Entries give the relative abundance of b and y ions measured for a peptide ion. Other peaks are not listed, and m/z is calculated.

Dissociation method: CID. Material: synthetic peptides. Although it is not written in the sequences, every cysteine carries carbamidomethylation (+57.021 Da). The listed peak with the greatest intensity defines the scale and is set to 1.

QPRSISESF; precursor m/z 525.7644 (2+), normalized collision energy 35
166.086 = 0.562 y1
226.119 = 0.012 b2
235.130 = 0.117 b4^2
253.118 = 1.000 y2
335.188 = 0.003 b6^2
382.161 = 0.285 y3
382.220 = 0.285 b3
399.709 = 0.031 b7^2
413.209 = 0.008 y7^2
443.225 = 0.425 b8^2
461.735 = 0.025 y8^2
469.193 = 0.216 y4
469.252 = 0.216 b4
582.277 = 0.107 y5
582.336 = 0.107 b5
669.309 = 0.081 y6
669.368 = 0.081 b6
798.410 = 0.213 b7
825.410 = 0.020 y7
885.442 = 0.121 b8
922.463 = 0.005 y8

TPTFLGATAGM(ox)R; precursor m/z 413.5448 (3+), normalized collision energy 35
161.581 = 0.001 y2^2
175.119 = 0.115 y1
190.092 = 0.009 y3^2
199.108 = 0.972 b2
225.610 = 0.040 y4^2
276.134 = 0.046 y5^2
300.155 = 0.353 b3
311.652 = 0.035 y6^2
322.154 = 0.093 y2
340.163 = 0.052 y7^2
379.176 = 1.000 y3
447.224 = 0.168 b4
450.213 = 0.154 y4
470.239 = 0.038 y9^2
551.261 = 0.048 y5
560.308 = 0.684 b5
569.290 = 0.035 y11^2
617.329 = 0.127 b6
622.298 = 0.022 y6
679.319 = 0.069 y7
688.366 = 0.056 b7
789.414 = 0.009 b8
917.473 = 0.003 b10

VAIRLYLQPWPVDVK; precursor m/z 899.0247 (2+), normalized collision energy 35
284.197 = 0.029 b3
361.208 = 0.057 y3
415.268 = 0.002 b7^2
440.298 = 0.042 b4
460.277 = 0.007 y4
479.298 = 0.006 b8^2
484.764 = 0.002 y8^2
527.824 = 0.012 b9^2
541.306 = 0.007 y9^2
553.382 = 0.033 b5
557.329 = 0.438 y5
620.864 = 0.036 b10^2
622.837 = 0.001 y10^2
669.390 = 0.049 b11^2
679.379 = 0.002 y11^2
716.445 = 0.089 b6
718.924 = 0.016 b12^2
743.409 = 0.034 y6
757.430 = 0.026 y12^2
776.438 = 0.028 b13^2
813.972 = 0.045 y13^2
825.972 = 0.047 b14^2
829.529 = 0.300 b7
840.461 = 0.508 y7
849.490 = 0.030 y14^2
957.588 = 0.944 b8
968.520 = 0.013 y8
1054.641 = 0.049 b9
1081.604 = 0.071 y9
1240.720 = 1.000 b10
1244.667 = 0.040 y10
1337.773 = 0.008 b11
1357.751 = 0.044 y11
1436.841 = 0.158 b12
1513.853 = 0.005 y12
1551.868 = 0.721 b13
1626.937 = 0.002 y13
1650.937 = 0.115 b14

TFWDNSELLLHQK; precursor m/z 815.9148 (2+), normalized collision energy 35
249.123 = 0.038 b2
275.171 = 0.045 y2
376.245 = 0.004 y6^2
412.230 = 0.244 y3
435.203 = 0.032 b3
484.282 = 0.002 y8^2
525.314 = 0.277 y4
541.304 = 0.065 y9^2
550.230 = 0.064 b4
598.817 = 0.043 y10^2
638.398 = 0.262 y5
664.273 = 0.029 b5
678.833 = 0.005 b11^2
691.857 = 1.000 y11^2
742.862 = 0.016 b12^2
751.305 = 0.264 b6
751.482 = 0.264 y6
765.391 = 0.107 y12^2
880.347 = 0.177 b7
880.525 = 0.177 y7
967.557 = 0.210 y8
993.431 = 0.048 b8
1081.600 = 0.354 y9
1106.515 = 0.089 b9
1196.627 = 0.368 y10
1219.599 = 0.092 b10
1356.658 = 0.214 b11
1382.706 = 0.242 y11
1484.717 = 0.076 b12
1529.775 = 0.001 y12

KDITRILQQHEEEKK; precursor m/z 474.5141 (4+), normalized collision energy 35
138.108 = 0.001 y2^2
147.113 = 0.030 y1
202.629 = 0.001 y3^2
221.450 = 0.002 y5^3
243.154 = 0.002 b6^3
244.129 = 0.005 b2
267.136 = 0.003 y6^3
267.150 = 0.003 y4^2
275.208 = 0.072 y2
307.685 = 0.006 b5^2
309.823 = 0.001 y7^3
323.534 = 0.003 b8^3
331.671 = 0.016 y5^2
352.509 = 0.002 y8^3
357.213 = 0.004 b3
364.227 = 0.001 b6^2
366.221 = 0.001 b9^3
390.203 = 0.001 y9^3
400.201 = 0.023 y6^2
404.250 = 0.015 y3
411.907 = 0.041 b10^3
420.769 = 0.006 b7^2
427.898 = 0.001 y10^3
454.921 = 0.064 b11^3
464.230 = 0.003 y7^2
479.932 = 0.003 y11^3
484.798 = 0.019 b8^2
497.935 = 0.049 b12^3
513.614 = 0.019 y12^3
533.293 = 0.035 y4
540.950 = 0.311 b13^3
548.827 = 0.016 b9^2
551.309 = 0.157 y13^3
589.651 = 1.000 y14^3
614.362 = 0.002 b5
617.357 = 0.052 b10^2
641.344 = 0.008 y10^2
662.336 = 0.048 y5
681.878 = 0.033 b11^2
719.394 = 0.001 y11^2
727.446 = 0.001 b6
769.918 = 0.005 y12^2
799.394 = 0.006 y6
810.921 = 0.176 b13^2
840.530 = 0.008 b7
927.453 = 0.002 y7
968.589 = 0.009 b8
1055.512 = 0.001 y8
1096.647 = 0.001 b9

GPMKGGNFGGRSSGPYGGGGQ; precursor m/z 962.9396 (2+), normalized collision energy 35
286.122 = 0.030 b3
318.141 = 0.016 y4
375.162 = 0.067 y5
414.217 = 0.078 b4
452.211 = 0.005 b10^2
471.238 = 0.082 b5
528.260 = 0.065 b6
530.261 = 0.002 b11^2
538.226 = 0.021 y6
540.247 = 0.010 y12^2
617.293 = 0.019 b13^2
635.278 = 0.206 y7
642.292 = 0.082 y14^2
642.303 = 0.082 b7
645.804 = 0.022 b14^2
692.300 = 0.229 y8
694.330 = 0.021 b15^2
699.313 = 0.023 y15^2
727.824 = 0.020 y16^2
756.335 = 0.041 y17^2
775.862 = 0.399 b16^2
779.332 = 0.088 y9
789.371 = 0.173 b8
804.373 = 0.302 b17^2
820.382 = 0.922 y18^2
832.884 = 0.263 b18^2
846.393 = 0.081 b9
861.394 = 0.328 b19^2
866.364 = 0.102 y10
885.902 = 0.213 y19^2
889.905 = 0.801 b20^2
903.414 = 0.043 b10
934.429 = 0.111 y20^2
1022.465 = 0.071 y11
1059.515 = 0.259 b11
1079.486 = 0.234 y12
1136.508 = 0.659 y13
1146.547 = 0.135 b12
1233.579 = 0.198 b13
1283.576 = 0.389 y14
1290.601 = 0.263 b14
1387.654 = 0.032 b15
1397.619 = 0.130 y15
1454.641 = 0.316 y16
1511.662 = 1.000 y17
1550.717 = 0.120 b16
1607.738 = 0.018 b17
1639.757 = 0.095 y18
1664.760 = 0.004 b18
1721.781 = 0.003 b19
1770.798 = 0.033 y19
1778.803 = 0.013 b20

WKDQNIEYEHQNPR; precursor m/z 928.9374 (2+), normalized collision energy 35
272.172 = 0.130 y2
315.182 = 0.036 b2
386.215 = 0.200 y3
430.208 = 0.151 b3
457.722 = 0.004 b7^2
472.223 = 0.041 y7^2
514.273 = 0.335 y4
536.744 = 0.015 y8^2
558.267 = 0.039 b4
593.286 = 0.025 y9^2
650.307 = 0.017 y10^2
651.332 = 1.000 y5
672.304 = 0.091 b10^2
672.310 = 0.091 b5
714.337 = 0.141 y11^2
771.850 = 0.472 y12^2
780.375 = 0.583 y6
785.394 = 0.168 b6
793.355 = 0.021 b12^2
835.898 = 0.271 y13^2
841.882 = 0.051 b13^2
914.437 = 0.201 b7
943.438 = 0.818 y7
1072.481 = 0.895 y8
1077.500 = 0.186 b8
1185.565 = 0.267 y9
1206.543 = 0.341 b9
1299.608 = 0.286 y10
1343.601 = 0.221 b10
1427.666 = 0.179 y11
1471.660 = 0.206 b11
1542.693 = 0.273 y12
1585.703 = 0.235 b12
1682.756 = 0.039 b13

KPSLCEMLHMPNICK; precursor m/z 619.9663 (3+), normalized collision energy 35
226.155 = 0.039 b2
293.655 = 0.010 b5^2
307.143 = 0.414 y2
313.187 = 0.007 b3
316.165 = 0.096 y5^2
358.176 = 0.026 b6^2
420.228 = 0.087 y3
426.271 = 0.052 b4
450.215 = 0.120 y7^2
480.238 = 0.036 b8^2
534.270 = 0.201 y4
548.768 = 0.452 b9^2
572.277 = 0.133 y9^2
586.302 = 0.110 b5
614.288 = 0.005 b10^2
631.323 = 0.516 y5
636.799 = 0.040 y10^2
662.814 = 0.063 b11^2
715.344 = 0.054 b6
716.814 = 0.137 y11^2
719.836 = 0.120 b12^2
762.364 = 0.407 y6
773.356 = 0.090 y12^2
776.378 = 0.476 b13^2
816.872 = 0.238 y13^2
846.385 = 0.030 b7
856.393 = 0.216 b14^2
865.398 = 1.000 y14^2
899.423 = 0.128 y7
959.469 = 0.157 b8
1012.507 = 0.019 y8
1096.528 = 0.025 b9
1143.547 = 0.007 y9
1227.568 = 0.019 b10
1272.590 = 0.002 y10
1324.621 = 0.008 b11

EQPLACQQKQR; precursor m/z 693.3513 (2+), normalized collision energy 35
258.108 = 0.027 b2
303.178 = 0.030 y2
355.161 = 0.005 b3
424.214 = 0.006 y6^2
431.272 = 0.032 y3
459.732 = 0.015 y7^2
468.245 = 0.008 b4
539.282 = 0.019 b5
542.266 = 0.009 b9^2
559.331 = 0.038 y4
564.801 = 1.000 y9^2
606.296 = 0.003 b10^2
628.830 = 0.066 y10^2
687.390 = 0.039 y5
699.313 = 0.003 b6
827.372 = 0.010 b7
847.420 = 0.093 y6
918.457 = 0.108 y7
955.430 = 0.012 b8
1031.542 = 0.016 y8
1083.525 = 0.005 b9
1128.594 = 0.146 y9
1211.584 = 0.010 b10